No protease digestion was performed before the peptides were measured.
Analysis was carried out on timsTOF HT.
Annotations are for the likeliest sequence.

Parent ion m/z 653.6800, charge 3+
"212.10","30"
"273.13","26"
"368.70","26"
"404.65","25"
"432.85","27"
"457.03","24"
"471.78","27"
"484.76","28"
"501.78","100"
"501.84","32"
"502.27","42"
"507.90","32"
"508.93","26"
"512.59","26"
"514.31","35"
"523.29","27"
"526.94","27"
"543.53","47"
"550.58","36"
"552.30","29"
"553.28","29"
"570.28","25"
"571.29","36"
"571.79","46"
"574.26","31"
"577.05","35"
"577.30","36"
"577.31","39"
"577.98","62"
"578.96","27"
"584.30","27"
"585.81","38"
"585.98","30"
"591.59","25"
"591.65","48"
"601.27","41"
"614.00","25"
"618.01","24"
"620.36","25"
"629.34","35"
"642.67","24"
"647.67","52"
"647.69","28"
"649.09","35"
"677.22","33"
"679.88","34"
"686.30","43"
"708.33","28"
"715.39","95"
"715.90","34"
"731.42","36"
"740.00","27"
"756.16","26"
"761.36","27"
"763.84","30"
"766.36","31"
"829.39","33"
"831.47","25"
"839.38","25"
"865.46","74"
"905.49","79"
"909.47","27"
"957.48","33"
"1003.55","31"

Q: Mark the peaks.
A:
- 731.42: y6
- 905.49: y8 +SS
- 501.78: y9++ +P
- 679.88: y12++ +VEK
- 715.39: y13++ +A
- 865.46: y15++ +YH
- 577.31: y15+++
- 601.27: b5
- 829.39: b7 +VE
- 957.48: b8 +K
- 571.29: b10++ +PS
- 212.10: b2-H2O
- 647.67: prec-H2O+++
- 571.79: b10++ isotope

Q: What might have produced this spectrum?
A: TQYHAVEKPSSGLSIRW (90%)